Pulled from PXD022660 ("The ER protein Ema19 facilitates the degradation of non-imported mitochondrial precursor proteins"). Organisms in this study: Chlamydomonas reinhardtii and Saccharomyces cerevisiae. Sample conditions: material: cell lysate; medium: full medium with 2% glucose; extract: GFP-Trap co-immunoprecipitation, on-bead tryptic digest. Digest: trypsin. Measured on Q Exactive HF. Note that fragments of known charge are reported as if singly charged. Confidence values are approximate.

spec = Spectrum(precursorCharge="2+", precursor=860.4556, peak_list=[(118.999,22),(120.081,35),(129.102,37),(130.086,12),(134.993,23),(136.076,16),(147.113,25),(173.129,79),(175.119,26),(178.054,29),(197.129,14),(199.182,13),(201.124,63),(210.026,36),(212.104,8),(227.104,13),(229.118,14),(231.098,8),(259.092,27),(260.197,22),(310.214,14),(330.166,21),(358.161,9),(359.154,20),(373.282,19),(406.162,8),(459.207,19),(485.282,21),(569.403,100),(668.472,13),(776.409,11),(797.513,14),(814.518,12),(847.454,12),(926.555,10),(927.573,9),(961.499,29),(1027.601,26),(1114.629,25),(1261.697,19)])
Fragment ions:
* 147.113 = y(1)+
* 260.197 = y(2)+
* 373.282 = y(3)+
* 569.403 = y(5)+
* 668.472 = y(6)+
* 797.513 = y(7)+
* 926.555 = y(8)+
* 1027.601 = y(9)+
* 1114.629 = y(10)+
* 1261.697 = y(11)+
* 201.124 = b(2)+
* 330.166 = b(3)+
* 459.207 = b(4)+
* 129.102 = y(1)-H2O+
* 130.086 = y(1)-NH3+
* 173.129 = a(2)+
* 197.129 = internal VP
* 229.118 = internal VE
* 231.098 = internal TE
* 259.092 = internal EE
* 310.214 = internal PVL
* 358.161 = internal VEE
* 406.162 = internal EEF
* 120.081 = immonium F
Hits:
* TVEEFSTEEVPVLLK: 99%
Modified residues: none
Calculated mass: 1718.8978 Da
Precursor mass error: -0.7 ppm
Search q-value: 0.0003
Observed mass: 1718.897 Da
Stretches of unproven order: T1-V2, P11-V12